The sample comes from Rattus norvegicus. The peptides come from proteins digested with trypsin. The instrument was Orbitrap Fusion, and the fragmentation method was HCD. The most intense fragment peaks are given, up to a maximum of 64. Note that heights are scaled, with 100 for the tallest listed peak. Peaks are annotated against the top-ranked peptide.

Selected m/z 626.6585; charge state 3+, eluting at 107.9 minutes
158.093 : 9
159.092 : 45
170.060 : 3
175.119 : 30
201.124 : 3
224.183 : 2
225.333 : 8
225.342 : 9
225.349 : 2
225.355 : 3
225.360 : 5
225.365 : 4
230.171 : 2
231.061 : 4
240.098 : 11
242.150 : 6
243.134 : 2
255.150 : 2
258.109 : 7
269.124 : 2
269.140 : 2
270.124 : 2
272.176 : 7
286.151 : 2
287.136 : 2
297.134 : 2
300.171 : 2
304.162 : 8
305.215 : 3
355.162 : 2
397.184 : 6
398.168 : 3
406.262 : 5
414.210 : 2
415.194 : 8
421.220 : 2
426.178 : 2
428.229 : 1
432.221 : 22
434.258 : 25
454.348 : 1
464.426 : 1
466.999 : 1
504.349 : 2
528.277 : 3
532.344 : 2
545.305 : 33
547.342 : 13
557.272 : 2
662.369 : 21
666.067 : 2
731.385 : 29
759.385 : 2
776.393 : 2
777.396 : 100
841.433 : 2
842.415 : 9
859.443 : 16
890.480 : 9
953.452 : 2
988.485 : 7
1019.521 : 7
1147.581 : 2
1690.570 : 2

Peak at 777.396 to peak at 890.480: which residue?
With a residue mass of 113.084, leucine or isoleucine (L/I) matches the gap of 113.084.

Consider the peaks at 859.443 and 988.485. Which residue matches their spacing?
The spacing comes out at 129.042. That corresponds to glutamate (E), residue mass 129.043.

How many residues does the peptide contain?
A total of 12 residues.

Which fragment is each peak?
- 175.119: y(1)
- 304.162: y(2)
- 432.221: y(3)
- 545.305: y(4)
- 731.385: y(5)
- 859.443: y(6)
- 988.485: y(7)
- 434.258: b(1)
- 547.342: b(2)
- 662.369: b(3)
- 777.396: b(4)
- 890.480: b(5)
- 1019.521: b(6)
- 1147.581: b(7)
- 158.093: y(1)-17
- 286.151: y(2)-18
- 287.136: y(2)-17
- 414.210: y(3)-18
- 415.194: y(3)-17
- 528.277: y(4)-17
- 841.433: y(6)-18
- 842.415: y(6)-17
- 421.220: y(6)-18(2+)
- 759.385: b(4)-18
- 406.262: a(1)
- 231.061: int DD
- 240.098: int EQ-18
- 242.150: int IQ
- 243.134: int LE
- 258.109: int EQ
- 272.176: int WI-28
- 300.171: int WI
- 428.229: int QWI
- 557.272: int LEQW
- 159.092: imm. W
- 305.215: cleaved tag

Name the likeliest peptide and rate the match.
(tmtpro)-ELDDLEQWIQER - very strong

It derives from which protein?
Spectrin beta chain, non-erythrocytic 2 (Sptbn2, Q9QWN8), residues 1702 to 1713.

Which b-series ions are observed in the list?
b1, b2, b3, b4, b5, b6 and b7.

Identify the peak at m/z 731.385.
The peak at m/z 731.385 belongs to y(5), i.e. the last 5 residues (WIQER), charge 1+.

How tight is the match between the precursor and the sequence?
With a calculated m/z of 626.6570, the error comes to +2.4 ppm.